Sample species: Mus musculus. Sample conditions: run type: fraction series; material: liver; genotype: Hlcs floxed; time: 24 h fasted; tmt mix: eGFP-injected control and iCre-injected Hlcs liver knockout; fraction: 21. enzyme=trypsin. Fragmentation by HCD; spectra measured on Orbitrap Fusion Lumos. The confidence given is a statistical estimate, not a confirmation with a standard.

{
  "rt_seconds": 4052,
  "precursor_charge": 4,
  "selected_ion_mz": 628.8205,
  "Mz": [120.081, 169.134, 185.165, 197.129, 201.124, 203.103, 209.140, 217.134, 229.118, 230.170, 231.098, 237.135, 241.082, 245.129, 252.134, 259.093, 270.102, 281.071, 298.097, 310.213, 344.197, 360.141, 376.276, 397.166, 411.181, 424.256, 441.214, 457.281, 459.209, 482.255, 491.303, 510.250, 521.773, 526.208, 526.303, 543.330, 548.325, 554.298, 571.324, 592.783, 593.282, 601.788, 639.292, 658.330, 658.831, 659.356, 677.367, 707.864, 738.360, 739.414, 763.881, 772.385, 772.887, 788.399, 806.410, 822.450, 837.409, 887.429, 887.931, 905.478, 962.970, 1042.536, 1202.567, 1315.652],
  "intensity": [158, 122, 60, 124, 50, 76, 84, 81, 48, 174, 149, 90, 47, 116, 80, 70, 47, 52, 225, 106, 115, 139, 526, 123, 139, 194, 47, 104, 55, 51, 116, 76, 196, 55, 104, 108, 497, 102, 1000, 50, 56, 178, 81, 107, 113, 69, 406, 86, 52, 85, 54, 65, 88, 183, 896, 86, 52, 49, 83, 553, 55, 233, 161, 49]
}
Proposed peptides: {"FPVLNPATEEVIC[Carbamidomethyl]HVEEGDK[TMT6plex]": 0.99}
Mods: carbamidomethylation on C13 and a TMT 6/10/11-plex tag on K20 | Elemental formula: C108[13C]4H175N26[15N]O36S | Calculated mass: 2511.2518 Da | Precursor error: +0.4 ppm | Intensity explained: 93% | Neutral mass: 2511.253 Da
Identified fragments: 376.276 -> y1; 491.303 -> y2; 548.325 -> y3; 677.367 -> y4; 806.410 -> y5; 905.478 -> y6; 1042.536 -> y7; 521.773 -> y7++; 1202.567 -> y8; 601.788 -> y8++; 1315.652 -> y9; 658.330 -> y9++; 707.864 -> y10++; 772.385 -> y11++; 887.429 -> y13++; 245.129 -> b2; 344.197 -> b3; 457.281 -> b4; 571.324 -> b5; 739.414 -> b7; 659.356 -> y4-H2O; 788.399 -> y5-H2O; 592.783 -> y8-H2O++; 962.970 -> y15-NH3++; 554.298 -> b5-NH3; 822.450 -> b8-H2O; 217.134 -> a2; 543.330 -> a5; 169.134 -> PV-CO internal; 197.129 -> PV internal; 201.124 -> EV-CO internal; 203.103 -> TE-CO internal; 209.140 -> HV-CO internal; 229.118 -> EV internal; 231.098 -> TE internal; 237.135 -> HV internal; 241.082 -> EE-H2O internal; 259.093 -> EE internal; 270.102 -> C[Carbamidomethyl]H-CO internal; 298.097 -> C[Carbamidomethyl]H internal; 310.213 -> PVL internal; 360.141 -> TEE internal; 397.166 -> C[Carbamidomethyl]HV internal; 411.181 -> IC[Carbamidomethyl]H internal; 424.256 -> PVLN internal; 459.209 -> TEEV internal; 510.250 -> VIC[Carbamidomethyl]H internal; 526.208 -> C[Carbamidomethyl]HVE internal; 120.081 -> Imm-F; 230.170 -> tag ion; 593.282 -> y8-H2O++ M+1; 658.831 -> y9++ M+1; 772.887 -> y11++ M+1; 887.931 -> y13++ M+1